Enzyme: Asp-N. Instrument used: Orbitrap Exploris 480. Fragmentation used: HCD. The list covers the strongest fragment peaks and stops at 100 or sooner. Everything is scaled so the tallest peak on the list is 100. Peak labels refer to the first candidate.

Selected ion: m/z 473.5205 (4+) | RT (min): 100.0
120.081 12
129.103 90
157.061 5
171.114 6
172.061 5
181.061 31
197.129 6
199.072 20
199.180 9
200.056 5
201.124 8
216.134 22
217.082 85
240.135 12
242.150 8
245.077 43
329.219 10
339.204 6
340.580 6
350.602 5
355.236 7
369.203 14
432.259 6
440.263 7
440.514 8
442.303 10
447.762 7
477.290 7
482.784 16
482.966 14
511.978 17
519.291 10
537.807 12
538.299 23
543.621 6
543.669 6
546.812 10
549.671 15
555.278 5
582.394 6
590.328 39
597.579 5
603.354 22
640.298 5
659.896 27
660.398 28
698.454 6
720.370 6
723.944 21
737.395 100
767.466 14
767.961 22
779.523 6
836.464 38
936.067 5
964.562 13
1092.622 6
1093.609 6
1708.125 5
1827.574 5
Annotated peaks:
737.395 y6
217.082 a2
245.077 b2
590.328 y5
836.464 y7
660.398 y11^2+i
659.896 y11^2
538.299 y9-NH3^2
767.961 y13^2+i
216.134 internal-SK
603.354 y10^2
723.944 y12^2
511.978 y13^3
482.784 y8^2
549.671 y14^3
482.966 y12^3
369.203 y6^2
767.466 y13^2
964.562 y8
120.081 imm. F
537.807 y9-H2O^2
519.291 y4
546.812 y9^2
329.219 internal-LSK
442.303 internal-LSKI
242.150 internal-IQ
201.124 internal-LS
440.263 y11^3
355.236 internal-IIQ
720.370 y6-NH3
432.259 y3
1092.622 y9
555.278 b5-H2O
Proposed sequence: DELSKIIQKVFASRKE (confident)
Formula: C84H143N23O26
Theoretical neutral mass: 1890.0575 Da
Observed mass: 1890.053 Da
Cleavage: one end was not made by the enzyme